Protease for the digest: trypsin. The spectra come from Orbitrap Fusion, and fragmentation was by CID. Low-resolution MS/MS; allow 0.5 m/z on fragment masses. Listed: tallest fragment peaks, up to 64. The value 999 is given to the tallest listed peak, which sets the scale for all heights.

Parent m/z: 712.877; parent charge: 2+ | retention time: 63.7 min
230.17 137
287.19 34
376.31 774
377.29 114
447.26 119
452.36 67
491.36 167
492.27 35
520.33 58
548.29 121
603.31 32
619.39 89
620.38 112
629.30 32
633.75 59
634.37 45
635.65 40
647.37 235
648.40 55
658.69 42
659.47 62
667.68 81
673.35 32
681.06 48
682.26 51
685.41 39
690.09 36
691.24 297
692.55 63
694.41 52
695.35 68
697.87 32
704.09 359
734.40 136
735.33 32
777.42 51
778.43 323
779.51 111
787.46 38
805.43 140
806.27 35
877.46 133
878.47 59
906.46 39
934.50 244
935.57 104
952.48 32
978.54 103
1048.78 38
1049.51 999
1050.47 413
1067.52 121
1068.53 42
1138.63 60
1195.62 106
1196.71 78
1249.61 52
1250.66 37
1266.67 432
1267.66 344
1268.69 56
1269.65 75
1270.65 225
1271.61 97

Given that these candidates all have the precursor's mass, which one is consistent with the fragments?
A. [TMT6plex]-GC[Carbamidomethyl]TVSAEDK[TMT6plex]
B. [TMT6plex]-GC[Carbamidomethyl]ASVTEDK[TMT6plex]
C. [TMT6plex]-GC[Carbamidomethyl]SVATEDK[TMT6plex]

A, i.e. [TMT6plex]-GC[Carbamidomethyl]TVSAEDK[TMT6plex].

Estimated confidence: very strong, 99%
Explained peaks: 376.31 -> y1+ | 491.36 -> y2+ | 620.38 -> y3+ | 778.43 -> y5+ | 877.46 -> y6+ | 978.54 -> y7+ | 1138.63 -> y8+ | 287.19 -> b1+ | 447.26 -> b2+ | 548.29 -> b3+ | 647.37 -> b4+ | 734.40 -> b5+ | 805.43 -> b6+ | 934.50 -> b7+ | 1049.51 -> b8+ | 603.31 -> y3-NH3+ | 673.35 -> y4-H2O+ | 629.30 -> b4-H2O+ | 787.46 -> b6-H2O+ | 520.33 -> a3+ | 619.39 -> a4+ | 777.42 -> a6+ | 906.46 -> a7+ | 704.09 -> prec-H2O++ | 377.29 -> y1+ iso1 | 492.27 -> y2+ iso1 | 648.40 -> b4+ iso1 | 735.33 -> b5+ iso1 | 779.51 -> y5+ iso1 | 806.27 -> b6+ iso1 | 878.47 -> y6+ iso1 | 935.57 -> b7+ iso1 | 1050.47 -> b8+ iso1